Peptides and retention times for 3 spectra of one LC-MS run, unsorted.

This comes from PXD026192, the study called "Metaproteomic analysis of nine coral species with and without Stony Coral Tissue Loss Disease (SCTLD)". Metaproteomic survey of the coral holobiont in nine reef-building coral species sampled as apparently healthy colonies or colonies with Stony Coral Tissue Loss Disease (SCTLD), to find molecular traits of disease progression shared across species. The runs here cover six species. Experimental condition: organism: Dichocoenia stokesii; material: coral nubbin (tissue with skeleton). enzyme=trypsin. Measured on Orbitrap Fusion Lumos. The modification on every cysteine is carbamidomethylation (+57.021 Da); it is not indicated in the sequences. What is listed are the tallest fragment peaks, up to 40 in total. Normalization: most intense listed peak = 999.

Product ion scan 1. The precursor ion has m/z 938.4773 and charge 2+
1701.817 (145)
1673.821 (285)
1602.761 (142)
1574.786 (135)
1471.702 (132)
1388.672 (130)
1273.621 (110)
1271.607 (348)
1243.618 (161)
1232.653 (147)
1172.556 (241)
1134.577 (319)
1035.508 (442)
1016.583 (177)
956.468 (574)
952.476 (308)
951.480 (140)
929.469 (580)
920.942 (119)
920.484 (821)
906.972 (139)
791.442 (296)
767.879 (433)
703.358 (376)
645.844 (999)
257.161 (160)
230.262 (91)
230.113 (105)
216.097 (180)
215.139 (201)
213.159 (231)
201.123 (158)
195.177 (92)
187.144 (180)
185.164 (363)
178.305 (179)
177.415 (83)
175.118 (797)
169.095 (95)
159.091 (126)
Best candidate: LVEEN[Deamidated]RVDESVLSMVR [secure, 99%]
Identified fragments:
  175.118 y1
  185.164 a2
  201.123 int(LS)
  213.159 b2
  257.161 y2-NH3
  645.844 y11++
  703.358 y12++
  767.879 y13++
  791.442 y7
  920.484 y8
  929.469 precursor-H2O++
  956.468 b8
  1035.508 y9
  1134.577 y10
  1243.618 a11
  1271.607 b11
  1388.672 y12-NH3
  1602.761 b14
  1701.817 b15
tR = 49.0 min

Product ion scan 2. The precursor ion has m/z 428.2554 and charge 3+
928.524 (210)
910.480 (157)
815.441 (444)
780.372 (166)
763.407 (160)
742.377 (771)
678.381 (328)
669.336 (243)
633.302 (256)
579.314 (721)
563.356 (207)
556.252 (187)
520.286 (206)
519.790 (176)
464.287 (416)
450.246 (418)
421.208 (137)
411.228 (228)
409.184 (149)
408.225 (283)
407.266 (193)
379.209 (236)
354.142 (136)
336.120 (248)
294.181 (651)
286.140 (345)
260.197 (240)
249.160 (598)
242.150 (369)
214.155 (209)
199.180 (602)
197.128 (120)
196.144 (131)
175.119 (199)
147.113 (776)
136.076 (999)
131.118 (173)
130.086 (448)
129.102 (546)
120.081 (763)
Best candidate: LLQIHN[Deamidated]GVFIK [secure, 98%]
Identified fragments:
  120.081 Imm-F
  129.102 y1-H2O
  130.086 y1-NH3
  147.113 y1
  199.180 a2
  260.197 y2
  379.209 int(QIH)
  407.266 y3
  408.225 y7++
  409.184 int(HN[Deamidated]GV)
  520.286 y9-NH3++
  563.356 y5
  678.381 y6
  815.441 y7
  928.524 y8
tR = 42.2 min

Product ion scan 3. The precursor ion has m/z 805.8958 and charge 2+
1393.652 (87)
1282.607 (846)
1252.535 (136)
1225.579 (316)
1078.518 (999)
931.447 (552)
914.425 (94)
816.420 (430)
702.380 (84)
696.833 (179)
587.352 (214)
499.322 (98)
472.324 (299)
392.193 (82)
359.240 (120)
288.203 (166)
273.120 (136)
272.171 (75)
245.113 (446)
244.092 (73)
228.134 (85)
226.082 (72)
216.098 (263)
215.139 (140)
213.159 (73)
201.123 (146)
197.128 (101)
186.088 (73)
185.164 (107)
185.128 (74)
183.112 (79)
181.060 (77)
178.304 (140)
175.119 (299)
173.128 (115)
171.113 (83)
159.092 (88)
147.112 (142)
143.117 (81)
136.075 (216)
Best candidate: ISQGFFDNDDLALR [secure, 99%]
Identified fragments:
  173.128 a2
  175.119 y1
  183.112 b2-H2O
  185.128 int(LA)
  186.088 int(QG)
  201.123 b2
  216.098 int(SQ)
  273.120 int(SQG)
  288.203 y2
  359.240 y3
  472.324 y4
  587.352 y5
  696.833 y12-H2O++
  702.380 y6
  816.420 y7
  914.425 y8-NH3
  931.447 y8
  1078.518 y9
  1225.579 y10
  1282.607 y11
tR = 52.8 min